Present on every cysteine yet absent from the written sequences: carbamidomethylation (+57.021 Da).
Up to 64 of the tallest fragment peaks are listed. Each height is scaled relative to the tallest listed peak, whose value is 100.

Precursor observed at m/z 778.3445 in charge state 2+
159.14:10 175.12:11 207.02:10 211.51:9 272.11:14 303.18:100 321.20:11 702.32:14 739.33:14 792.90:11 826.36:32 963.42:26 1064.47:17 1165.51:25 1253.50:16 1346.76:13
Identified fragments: y1 at 175.12, y2 at 303.18, y6 at 739.33, y7 at 826.36, y8 at 963.42, y9 at 1064.47, y10 at 1165.51, b12 at 1253.50, b3-H2O at 272.11
Best candidate: GTMTTTHSYTGDQR
Match probability: 99%
Modifications: none
Mass error: +0.8 ppm
Bonds covered: 7 of 13
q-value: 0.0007
Precursor neutral mass: 1554.674 Da

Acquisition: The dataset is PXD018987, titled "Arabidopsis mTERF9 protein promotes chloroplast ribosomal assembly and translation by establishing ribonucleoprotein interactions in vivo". Organism(s): Arabidopsis thaliana. Proteins were digested with trypsin. Analysis was carried out on Q Exactive.